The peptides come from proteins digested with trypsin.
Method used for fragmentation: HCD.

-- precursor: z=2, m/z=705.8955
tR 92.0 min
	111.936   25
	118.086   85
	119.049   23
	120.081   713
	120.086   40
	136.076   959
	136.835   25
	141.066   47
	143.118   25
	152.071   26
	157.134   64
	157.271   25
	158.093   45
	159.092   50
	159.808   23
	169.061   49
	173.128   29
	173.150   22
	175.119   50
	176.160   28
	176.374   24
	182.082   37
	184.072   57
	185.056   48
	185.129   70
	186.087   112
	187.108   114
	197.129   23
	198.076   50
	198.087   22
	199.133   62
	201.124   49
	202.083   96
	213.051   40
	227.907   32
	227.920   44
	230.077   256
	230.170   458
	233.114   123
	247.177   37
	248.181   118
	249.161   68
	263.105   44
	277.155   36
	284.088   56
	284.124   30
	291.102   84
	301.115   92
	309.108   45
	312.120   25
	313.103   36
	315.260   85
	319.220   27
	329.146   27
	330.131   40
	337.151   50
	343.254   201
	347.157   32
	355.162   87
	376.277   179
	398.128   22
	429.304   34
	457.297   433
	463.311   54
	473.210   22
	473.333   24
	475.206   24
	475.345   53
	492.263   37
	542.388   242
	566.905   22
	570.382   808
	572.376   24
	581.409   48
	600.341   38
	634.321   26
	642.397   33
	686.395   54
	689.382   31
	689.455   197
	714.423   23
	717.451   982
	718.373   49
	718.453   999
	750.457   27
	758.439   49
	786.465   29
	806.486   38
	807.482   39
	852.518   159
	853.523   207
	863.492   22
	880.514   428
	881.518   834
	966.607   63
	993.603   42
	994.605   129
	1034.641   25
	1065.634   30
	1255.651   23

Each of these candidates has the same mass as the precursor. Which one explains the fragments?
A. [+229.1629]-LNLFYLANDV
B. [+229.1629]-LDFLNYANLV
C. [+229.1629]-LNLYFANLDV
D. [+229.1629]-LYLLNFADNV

A. Matched b and y ions by option: 9 for A, 2 for B, 6 for C and 4 for D.

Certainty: 99%
Peak labels: 118.09 y1; 233.11 y2; 347.16 y3; 343.25 b1; 457.30 b2; 570.38 b3; 717.45 b4; 880.51 b5; 993.60 b6; 329.15 y3-18; 330.13 y3-17; 863.49 b5-17; 315.26 a1; 429.30 a2; 542.39 a3; 689.46 a4; 852.52 a5; 157.13 int(LA-28); 158.09 int(AN-28); 185.13 int(LA); 186.09 int(AN); 202.08 int(ND-28); 230.08 int(ND); 249.16 int(YL-28); 277.16 int(YL); 301.12 int(AND); 120.08 Imm-F; 136.08 Imm-Y; 230.17 whole tag